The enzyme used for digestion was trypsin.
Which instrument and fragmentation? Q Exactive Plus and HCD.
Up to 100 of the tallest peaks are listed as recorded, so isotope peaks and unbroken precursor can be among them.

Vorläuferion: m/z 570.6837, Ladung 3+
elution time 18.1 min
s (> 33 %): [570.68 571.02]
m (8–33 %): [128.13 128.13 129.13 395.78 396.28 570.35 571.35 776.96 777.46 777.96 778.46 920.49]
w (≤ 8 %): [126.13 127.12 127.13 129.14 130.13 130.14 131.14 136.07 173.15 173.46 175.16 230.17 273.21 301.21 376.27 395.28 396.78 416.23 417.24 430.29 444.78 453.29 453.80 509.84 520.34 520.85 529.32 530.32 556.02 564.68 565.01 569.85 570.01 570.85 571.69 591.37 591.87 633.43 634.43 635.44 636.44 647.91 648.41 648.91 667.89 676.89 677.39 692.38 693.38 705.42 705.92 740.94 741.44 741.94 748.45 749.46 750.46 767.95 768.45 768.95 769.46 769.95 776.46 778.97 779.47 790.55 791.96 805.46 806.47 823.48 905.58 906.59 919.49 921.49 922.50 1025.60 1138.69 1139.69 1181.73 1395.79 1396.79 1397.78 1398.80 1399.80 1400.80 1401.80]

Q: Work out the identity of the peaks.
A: 376.27 y1, 790.55 y3, 395.78 y3++, 905.58 y4, 453.29 y4++, 509.84 y5++, 1181.73 y6, 591.37 y6++, 647.91 y7++, 705.42 y8++, 301.21 b1, 416.23 b2, 529.32 b3, 692.38 b4, 805.46 b5, 920.49 b6, 667.89 b8++, 444.78 y4-NH3++, 273.21 a1, 564.68 prec-H2O+++, 570.68 prec+++, 136.07 Y immonium, 230.17 intact tag, 126.13 tag reporter, 127.12 tag reporter, 127.13 tag reporter, 128.13 tag reporter, 128.13 tag reporter, 129.13 tag reporter, 129.14 tag reporter, 130.13 tag reporter, 130.14 tag reporter, 131.14 tag reporter, 396.28 y3++ iso1, 396.78 y3++ iso2, 417.24 b2 iso1, 453.80 y4++ iso1, 530.32 b3 iso1, 565.01 prec-H2O+++ iso1, 571.02 prec+++ iso1, 571.35 prec+++ iso2, 571.69 prec+++ iso3, 591.87 y6++ iso1, 648.41 y7++ iso1, 648.91 y7++ iso2, 693.38 b4 iso1, 705.92 y8++ iso1, 806.47 b5 iso1, 906.59 y4 iso1, 921.49 b6 iso1, 922.50 b6 iso2

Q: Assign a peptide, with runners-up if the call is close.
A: [+229.1629]-ADIYLN[+0.9840]GK[+229.1629]K[+229.1629]
Estimated confidence: 0.99